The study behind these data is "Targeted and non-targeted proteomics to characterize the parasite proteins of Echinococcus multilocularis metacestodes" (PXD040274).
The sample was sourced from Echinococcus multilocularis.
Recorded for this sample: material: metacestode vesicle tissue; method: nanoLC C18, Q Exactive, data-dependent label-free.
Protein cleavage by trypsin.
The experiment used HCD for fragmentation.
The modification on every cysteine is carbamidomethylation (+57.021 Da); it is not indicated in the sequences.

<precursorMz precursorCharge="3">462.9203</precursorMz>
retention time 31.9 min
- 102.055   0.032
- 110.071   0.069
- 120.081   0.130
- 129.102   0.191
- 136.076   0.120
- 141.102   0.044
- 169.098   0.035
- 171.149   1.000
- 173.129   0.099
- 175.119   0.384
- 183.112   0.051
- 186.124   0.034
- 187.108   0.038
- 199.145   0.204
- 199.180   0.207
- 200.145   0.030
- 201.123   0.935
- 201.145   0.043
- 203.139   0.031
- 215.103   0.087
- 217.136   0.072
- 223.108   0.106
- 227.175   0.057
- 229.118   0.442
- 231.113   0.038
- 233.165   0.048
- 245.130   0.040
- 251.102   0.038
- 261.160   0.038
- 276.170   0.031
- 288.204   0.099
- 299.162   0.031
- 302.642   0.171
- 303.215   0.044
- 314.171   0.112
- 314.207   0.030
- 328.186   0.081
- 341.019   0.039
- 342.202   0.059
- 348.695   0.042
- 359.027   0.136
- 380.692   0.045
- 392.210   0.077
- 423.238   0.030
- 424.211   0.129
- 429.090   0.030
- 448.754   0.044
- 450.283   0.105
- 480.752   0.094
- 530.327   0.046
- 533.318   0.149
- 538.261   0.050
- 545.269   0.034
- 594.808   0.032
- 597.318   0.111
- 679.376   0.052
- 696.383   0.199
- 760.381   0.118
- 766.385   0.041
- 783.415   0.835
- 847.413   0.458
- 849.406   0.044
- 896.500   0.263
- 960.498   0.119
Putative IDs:
#1 VVDLISYM[Oxidation]FKR | 0.99
Calculated monoisotopic mass: 1385.7377 Da; Error: +1.0 ppm; Share of listed intensity explained: 58%; Bond coverage: 9 of 10; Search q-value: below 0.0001; Neutral mass: 1385.739 Da; Residues the ladder does not order: none
Fragment ions:
imm. F	120.081
imm. Y	136.076
a2	171.149
y1	175.119
b2	199.145
y4(2+)	299.162
y2	303.215
b3	314.171
LIS internal	314.207
VDL internal	328.186
DLI internal	342.202
y5-CH4SO(2+)	348.695
y5(2+)	380.692
y6-CH4SO(2+)	392.210
y6(2+)	424.211
y7-CH4SO(2+)	448.754
y3	450.283
y7(2+)	480.752
y4-CH4SO	533.318
y9(2+)	594.808
y4	597.318
y5-CH4SO	696.383
y5	760.381
y6-CH4SO	783.415
y6	847.413
y7-CH4SO	896.500
y7	960.498